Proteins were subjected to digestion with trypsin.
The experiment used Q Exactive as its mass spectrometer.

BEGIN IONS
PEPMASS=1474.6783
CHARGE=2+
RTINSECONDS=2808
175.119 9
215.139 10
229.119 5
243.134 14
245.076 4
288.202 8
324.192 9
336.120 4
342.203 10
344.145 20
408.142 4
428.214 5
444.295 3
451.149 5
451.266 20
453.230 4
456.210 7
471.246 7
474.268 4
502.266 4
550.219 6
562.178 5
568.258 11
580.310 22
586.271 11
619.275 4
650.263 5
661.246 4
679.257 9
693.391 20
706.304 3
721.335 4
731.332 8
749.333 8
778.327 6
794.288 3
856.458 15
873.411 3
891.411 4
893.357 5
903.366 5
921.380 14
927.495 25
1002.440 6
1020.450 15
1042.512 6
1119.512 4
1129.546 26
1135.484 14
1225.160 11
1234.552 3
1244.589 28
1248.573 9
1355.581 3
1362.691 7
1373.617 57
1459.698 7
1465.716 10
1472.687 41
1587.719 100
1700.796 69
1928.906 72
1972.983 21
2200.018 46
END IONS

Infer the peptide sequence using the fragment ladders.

The precursor at m/z 1474.6783, charge 2+, has a neutral mass of 2947.342 Da.

y series, C-terminal residue first, counted from water plus a proton (19.018):
y1 175.119: +156.101 = R
y2 288.202: +113.083 = L/I
y3 451.266: +163.064 = Y
y4 580.310: +129.044 = E
y5 693.391: +113.081 = L/I
y6 856.458: +163.067 = Y
y7 927.495: +71.037 = A
y8 1042.512: +115.017 = D
y9 1129.546: +87.034 = S
y10 1244.589: +115.043 = D
y11 1373.617: +129.028 = E
y12 1472.687: +99.070 = V
y13 1587.719: +115.032 = D
y14 1700.796: +113.077 = L/I
y16 1928.906: +228.110 = a gap that may be D + L/I, or E + V, or M + P (this step gives no order)
y(n) 2200.018: +271.112 = a gap that may be D + R (this step gives no order)
Subtracting the last y ion from MH+: 748.33 = a stretch that the mass alone does not identify

In the b series, reading runs from the N-terminus and begins at a proton (1.007):
b2 243.134: +242.127 = a gap that may be E + L/I, or K + N (this step gives no order)
b3 342.203: +99.069 = V
b4 471.246: +129.043 = E
b5 586.271: +115.025 = D
b6 749.333: +163.062 = Y
b8 921.380: +172.047 = a gap that may be D + G (this step gives no order)
b9 1020.450: +99.070 = V
b10 1135.484: +115.034 = D
b11 1248.573: +113.089 = L/I

Result: [242.127 Da]VEDY[172.047 Da]VDLLDVEDSDAYLEYLR, incomplete where a mass is shown. Each L may be isoleucine.

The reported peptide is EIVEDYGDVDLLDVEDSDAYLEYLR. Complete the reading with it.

EI accounts for the 242.127 gap (calc. 242.127).
GD accounts for the 172.047 gap (calc. 172.048).
Whole peptide: calculated 2947.350 Da, measured 2947.342.

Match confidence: 99%
Annotation: {"y1": 175.119, "a2": 215.139, "int(VE)": 229.119, "b2": 243.134, "int(ED)": 245.076, "y2": 288.202, "b3-18": 324.192, "int(DYG)": 336.120, "b3": 342.203, "int(VED)": 344.145, "int(EDY)": 408.142, "int(DYGD)": 451.149, "y3": 451.266, "b4-18": 453.230, "b4": 471.246, "b5-18": 568.258, "y4": 580.310, "b5": 586.271, "y5": 693.391, "a6": 721.335, "b6-18": 731.332, "b6": 749.333, "y6": 856.458, "b8-18": 903.366, "b8": 921.380, "y7": 927.495, "b9-18": 1002.440, "b9": 1020.450, "y8": 1042.512, "y9": 1129.546, "b10": 1135.484, "y10": 1244.589, "b11": 1248.573, "y11": 1373.617, "y12": 1472.687, "y13": 1587.719, "y14": 1700.796, "y16": 1928.906, "y19": 2200.018}